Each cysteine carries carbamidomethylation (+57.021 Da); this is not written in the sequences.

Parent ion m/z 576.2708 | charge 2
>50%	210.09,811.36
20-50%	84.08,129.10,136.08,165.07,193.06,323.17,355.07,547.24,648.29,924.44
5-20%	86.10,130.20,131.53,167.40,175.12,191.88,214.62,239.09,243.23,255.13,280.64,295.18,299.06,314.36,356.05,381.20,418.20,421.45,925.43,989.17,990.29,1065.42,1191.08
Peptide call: [+42.0106]-QGIYTENER
Probability correct: 0.99
Precursor error: +1.4 ppm | Explained intensity: 55% | Bond coverage: 6 of 8 | Protein: G-protein coupled receptor 143 (GPR143, P51810) | Residues: 228-236 | Measured neutral mass: 1150.527 Da | Stretches of unproven order: Q1-G2, N7-E8
Peak identities: 86.10 -> L/I immonium; 136.08 -> Y immonium; 175.12 -> y1+; 210.09 -> b2-H2O+; 323.17 -> b3-H2O+; 418.20 -> y3+; 547.24 -> y4+; 648.29 -> y5+; 811.36 -> y6+; 924.44 -> y7+; 925.43 -> y7+ 13C

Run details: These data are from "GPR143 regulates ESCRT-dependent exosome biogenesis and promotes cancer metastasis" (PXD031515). Source species: Homo sapiens. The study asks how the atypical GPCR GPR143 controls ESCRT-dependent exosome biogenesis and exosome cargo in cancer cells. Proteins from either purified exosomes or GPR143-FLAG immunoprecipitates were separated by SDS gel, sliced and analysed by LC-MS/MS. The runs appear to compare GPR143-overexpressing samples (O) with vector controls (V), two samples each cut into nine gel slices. Mass spectrometer used: Q Exactive.